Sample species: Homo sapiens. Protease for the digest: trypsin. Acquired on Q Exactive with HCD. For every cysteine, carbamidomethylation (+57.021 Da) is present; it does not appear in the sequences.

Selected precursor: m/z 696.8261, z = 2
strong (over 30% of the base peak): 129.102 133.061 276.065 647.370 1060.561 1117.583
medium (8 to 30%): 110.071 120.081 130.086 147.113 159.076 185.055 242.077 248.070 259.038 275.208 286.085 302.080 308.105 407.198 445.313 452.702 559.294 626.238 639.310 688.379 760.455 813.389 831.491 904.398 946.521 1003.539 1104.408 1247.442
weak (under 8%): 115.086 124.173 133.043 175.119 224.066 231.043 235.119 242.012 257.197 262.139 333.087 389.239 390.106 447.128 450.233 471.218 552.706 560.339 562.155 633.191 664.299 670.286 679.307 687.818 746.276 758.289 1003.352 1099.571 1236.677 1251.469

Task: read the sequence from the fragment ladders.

Precursor at m/z 696.8261 and 2+, hence neutral mass 1391.638 Da.

y ladder from the C-terminus, baseline water + proton = 19.018:
y1 147.113: +128.095 = K
y2 275.208: +128.095 = K
y4 445.313: +170.105 = a gap consistent with A + V, or G + L/I
y5 560.339: +115.026 = possibly D
y6 647.370: +87.031 = S
y7 760.455: +113.085 = L/I
y8 831.491: +71.036 = A
y9 946.521: +115.030 = D
y10 1003.539: +57.018 = G
y11 1060.561: +57.022 = G
y12 1117.583: +57.022 = G
Intact peptide (MH+) less the final y ion: 275.06 = a gap consistent with C(+57.02) + D

b-ion series, N-terminus onward, starting at 1.007 (a proton):
b2 276.065: +275.058 = a gap consistent with C(+57.02) + D
b3 333.087: +57.022 = G
b4 390.106: +57.019 = G
b5 447.128: +57.022 = G
b6 562.155: +115.027 = D
b7 633.191: +71.036 = A
b8 746.276: +113.085 = L/I

Combined: (275.058 Da)GGGDALS(115.026 Da)(170.105 Da)KK. These steps give only the mass of each gap. L = Leu or Ile.

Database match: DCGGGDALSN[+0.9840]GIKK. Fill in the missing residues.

- DC[+57.0215]: calculated 275.058, observed 275.058
- N[+0.9840]: calculated 115.027, observed 115.026
- GI: calculated 170.106, observed 170.105
Peptide mass: 1391.635 Da (calculated).

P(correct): 0.99
Marked peaks: 129.10 y1-H2O, 130.09 y1-NH3, 133.04 Imm-C(cam), 147.11 y1, 248.07 a2, 257.20 y2-H2O, 275.21 y2, 276.07 b2, 333.09 b3, 390.11 b4, 445.31 y4, 447.13 b5, 559.29 y12++, 560.34 y5, 562.16 b6, 633.19 b7, 639.31 y13++, 647.37 y6, 687.82 prec-H2O++, 746.28 b8, 760.46 y7, 831.49 y8, 946.52 y9, 1003.54 y10, 1060.56 y11, 1099.57 y12-H2O, 1117.58 y12